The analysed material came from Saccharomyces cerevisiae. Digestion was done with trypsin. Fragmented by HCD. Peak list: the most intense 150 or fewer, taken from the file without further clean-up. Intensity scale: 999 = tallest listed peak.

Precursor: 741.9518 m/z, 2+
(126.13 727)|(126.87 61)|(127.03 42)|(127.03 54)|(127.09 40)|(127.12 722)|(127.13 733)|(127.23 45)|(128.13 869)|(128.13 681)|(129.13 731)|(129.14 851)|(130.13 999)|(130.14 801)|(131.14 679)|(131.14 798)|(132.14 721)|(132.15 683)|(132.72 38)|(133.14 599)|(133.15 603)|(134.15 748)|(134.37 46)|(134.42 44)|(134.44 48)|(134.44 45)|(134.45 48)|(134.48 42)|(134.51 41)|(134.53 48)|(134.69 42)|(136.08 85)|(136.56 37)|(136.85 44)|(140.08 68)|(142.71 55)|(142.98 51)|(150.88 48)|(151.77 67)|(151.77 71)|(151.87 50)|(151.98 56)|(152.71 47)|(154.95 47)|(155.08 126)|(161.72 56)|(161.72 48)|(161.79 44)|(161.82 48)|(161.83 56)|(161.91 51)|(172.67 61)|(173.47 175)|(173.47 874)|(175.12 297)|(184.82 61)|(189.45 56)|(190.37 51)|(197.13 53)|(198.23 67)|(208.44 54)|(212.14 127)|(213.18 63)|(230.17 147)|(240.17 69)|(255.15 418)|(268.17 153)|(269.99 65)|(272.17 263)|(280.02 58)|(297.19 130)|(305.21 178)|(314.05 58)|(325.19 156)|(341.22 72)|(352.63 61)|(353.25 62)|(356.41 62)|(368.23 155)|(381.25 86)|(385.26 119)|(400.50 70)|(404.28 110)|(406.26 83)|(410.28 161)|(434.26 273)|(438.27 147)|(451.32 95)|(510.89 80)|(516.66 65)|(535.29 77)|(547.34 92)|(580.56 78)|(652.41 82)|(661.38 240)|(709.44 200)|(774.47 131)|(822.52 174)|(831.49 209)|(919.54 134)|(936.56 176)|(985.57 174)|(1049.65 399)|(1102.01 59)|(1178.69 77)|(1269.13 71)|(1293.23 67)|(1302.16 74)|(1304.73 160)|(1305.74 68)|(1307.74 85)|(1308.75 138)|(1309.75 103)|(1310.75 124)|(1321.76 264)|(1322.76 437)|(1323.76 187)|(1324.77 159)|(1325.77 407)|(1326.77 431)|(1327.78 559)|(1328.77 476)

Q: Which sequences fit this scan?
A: (+304.21)-EINLGPGILPR
Posterior probability: 99%
Other candidates: none

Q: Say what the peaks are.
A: {"175.12": "y1", "272.17": "y2", "385.26": "y3", "652.41": "y6", "709.44": "y7", "822.52": "y8", "936.56": "y9", "1049.65": "y10", "434.26": "b1", "547.34": "b2", "661.38": "b3", "774.47": "b4", "831.49": "b5", "985.57": "b7", "255.15": "y2-17", "368.23": "y3-17", "919.54": "y9-17", "406.26": "a1", "268.17": "LGP internal", "325.19": "LGPG internal", "341.22": "INL internal", "381.25": "PGIL internal", "305.21": "whole tag"}

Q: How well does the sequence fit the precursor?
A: Theoretical m/z 741.9509; mass error +1.2 ppm.